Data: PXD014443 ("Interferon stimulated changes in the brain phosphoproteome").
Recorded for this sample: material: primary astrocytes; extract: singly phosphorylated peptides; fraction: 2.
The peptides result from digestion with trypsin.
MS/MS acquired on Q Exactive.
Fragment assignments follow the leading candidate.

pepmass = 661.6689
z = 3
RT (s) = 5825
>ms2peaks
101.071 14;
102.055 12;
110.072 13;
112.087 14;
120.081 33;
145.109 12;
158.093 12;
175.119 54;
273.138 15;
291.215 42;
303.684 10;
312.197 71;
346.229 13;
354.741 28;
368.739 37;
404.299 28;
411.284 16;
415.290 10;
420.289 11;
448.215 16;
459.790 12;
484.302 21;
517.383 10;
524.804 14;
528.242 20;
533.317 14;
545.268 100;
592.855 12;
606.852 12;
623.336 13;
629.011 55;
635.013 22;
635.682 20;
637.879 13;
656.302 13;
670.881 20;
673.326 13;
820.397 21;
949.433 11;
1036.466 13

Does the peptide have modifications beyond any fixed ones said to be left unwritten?
Yes. To be listed: an iTRAQ 4-plex tag on the N-terminus and phosphorylation on S4.

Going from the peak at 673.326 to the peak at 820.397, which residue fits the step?
Gap: 147.071 | Match: phenylalanine (F) | Residue mass: 147.068

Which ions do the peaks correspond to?
175.119: y1; 448.215: y4; 545.268: y5; 273.138: y5++; 673.326: y6; 820.397: y7; 949.433: y8; 1036.466: y9; 158.093: y1-NH3; 528.242: y5-NH3; 656.302: y6-NH3; 312.197: b4-H3PO4++; 368.739: b5-H3PO4++; 533.317: b8-H3PO4++; 606.852: b9-H3PO4++; 670.881: b10-H3PO4++; 629.011: prec-H3PO4+++; 101.071: imm(Q); 102.055: imm(E); 112.087: imm(R-NH3); 120.081: imm(F); 145.109: whole tag

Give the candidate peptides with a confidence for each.
[+144.1021]-RRPS[+79.9663]LLSEFQPGSER (0.99)

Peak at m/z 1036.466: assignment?
Peak at m/z 1036.466, assigned y9: the last 9 residues (SEFQPGSER), charge 1+.

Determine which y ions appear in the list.
y1, y4, y5, y6, y7, y8 and y9.

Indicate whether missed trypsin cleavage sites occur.
Total missed: 1 (after R1).

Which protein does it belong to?
Nuclear receptor corepressor 2 (Ncor2, Q9WU42), residues 64 to 78.